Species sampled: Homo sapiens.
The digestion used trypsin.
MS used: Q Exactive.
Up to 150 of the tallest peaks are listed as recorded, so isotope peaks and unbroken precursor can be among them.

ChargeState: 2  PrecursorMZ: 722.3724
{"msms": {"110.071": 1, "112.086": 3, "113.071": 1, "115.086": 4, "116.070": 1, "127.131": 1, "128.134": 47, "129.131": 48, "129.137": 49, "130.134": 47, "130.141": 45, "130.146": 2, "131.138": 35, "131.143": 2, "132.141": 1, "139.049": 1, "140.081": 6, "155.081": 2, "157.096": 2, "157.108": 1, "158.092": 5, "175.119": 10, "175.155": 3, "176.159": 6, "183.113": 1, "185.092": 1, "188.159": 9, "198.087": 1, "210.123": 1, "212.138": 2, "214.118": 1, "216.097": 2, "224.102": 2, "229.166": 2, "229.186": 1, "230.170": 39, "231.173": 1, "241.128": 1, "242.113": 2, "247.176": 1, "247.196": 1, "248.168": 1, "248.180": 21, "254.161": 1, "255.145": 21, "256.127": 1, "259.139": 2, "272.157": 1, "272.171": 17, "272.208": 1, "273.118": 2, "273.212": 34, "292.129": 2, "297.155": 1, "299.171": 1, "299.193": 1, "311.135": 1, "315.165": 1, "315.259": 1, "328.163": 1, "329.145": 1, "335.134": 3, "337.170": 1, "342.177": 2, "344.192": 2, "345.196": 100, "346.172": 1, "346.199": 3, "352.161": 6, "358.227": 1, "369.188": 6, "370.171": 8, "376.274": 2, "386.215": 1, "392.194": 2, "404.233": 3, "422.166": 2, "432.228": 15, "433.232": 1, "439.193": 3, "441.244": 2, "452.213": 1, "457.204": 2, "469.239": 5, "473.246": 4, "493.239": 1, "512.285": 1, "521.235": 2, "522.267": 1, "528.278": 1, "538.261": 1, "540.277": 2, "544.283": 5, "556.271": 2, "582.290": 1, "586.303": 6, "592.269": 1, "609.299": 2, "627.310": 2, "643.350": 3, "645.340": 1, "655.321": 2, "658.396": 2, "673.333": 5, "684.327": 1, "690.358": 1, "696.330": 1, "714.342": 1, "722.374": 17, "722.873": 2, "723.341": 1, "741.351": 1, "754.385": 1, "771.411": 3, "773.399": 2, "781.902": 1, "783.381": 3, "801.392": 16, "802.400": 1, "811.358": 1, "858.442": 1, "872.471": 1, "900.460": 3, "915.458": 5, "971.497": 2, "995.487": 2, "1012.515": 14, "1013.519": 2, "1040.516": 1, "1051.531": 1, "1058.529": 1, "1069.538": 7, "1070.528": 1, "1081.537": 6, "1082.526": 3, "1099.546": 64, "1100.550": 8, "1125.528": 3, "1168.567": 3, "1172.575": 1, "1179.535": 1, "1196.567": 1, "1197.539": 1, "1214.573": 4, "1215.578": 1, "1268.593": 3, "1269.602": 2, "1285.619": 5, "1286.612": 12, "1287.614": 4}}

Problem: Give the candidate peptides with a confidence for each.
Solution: [TMT6plex]-N[Deamidated]SPGSQVASNPR [99%]

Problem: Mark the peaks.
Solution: 175.119 is y1; 272.171 is y2; 386.215 is y3; 473.246 is y4; 544.283 is y5; 643.350 is y6; 771.411 is y7; 858.442 is y8; 915.458 is y9; 1012.515 is y10; 1099.546 is y11; 345.196 is b1; 432.228 is b2; 586.303 is b4; 673.333 is b5; 801.392 is b6; 900.460 is b7; 971.497 is b8; 1058.529 is b9; 1172.575 is b10; 157.108 is y1-H2O; 158.092 is y1-NH3; 254.161 is y2-H2O; 255.145 is y2-NH3; 369.188 is y3-NH3; 754.385 is y7-NH3; 995.487 is y10-NH3; 1081.537 is y11-H2O; 1082.526 is y11-NH3; 655.321 is b5-H2O; 783.381 is b6-H2O; 1040.516 is b9-H2O; 404.233 is a2; 645.340 is a5; 773.399 is a6; 872.471 is a7; 722.374 is precursor²⁺; 155.081 is PG internal; 157.096 is SP-CO internal; 185.092 is SP internal; 198.087 is SQ-H2O internal; 216.097 is SQ internal; 224.102 is SPG-H2O internal; 242.113 is SPG internal; 273.118 is GSQ internal; 297.155 is SQV-H2O internal; 299.171 is QVA internal; 315.165 is SQV internal; 329.145 is SPGS internal; 370.171 is PGSQ internal; 469.239 is PGSQV internal; 540.277 is PGSQVA internal; 112.086 is R-NH3 immonium; 230.170 is whole tag; 127.131 is reporter ion; 128.134 is reporter ion; 129.131 is reporter ion; 129.137 is reporter ion; 130.134 is reporter ion; 130.141 is reporter ion; 130.146 is reporter ion; 131.138 is reporter ion; 131.143 is reporter ion; 132.141 is reporter ion isotope; 231.173 is whole tag isotope; 346.199 is b1 isotope; 433.232 is b2 isotope; 722.873 is precursor²⁺ isotope; 802.400 is b6 isotope; 1013.519 is y10 isotope; 1100.550 is y11 isotope

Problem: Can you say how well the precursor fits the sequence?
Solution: Compared with the calculated m/z (722.3731), the error amounts to -1.0 ppm.

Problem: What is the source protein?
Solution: 5'-3' exoribonuclease 2 (XRN2, Q9H0D6), residues 447 to 458.

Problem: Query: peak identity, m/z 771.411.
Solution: That's y7 at m/z 771.411, in other words the last 7 residues (QVASNPR), charge 1+.

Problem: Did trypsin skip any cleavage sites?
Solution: No.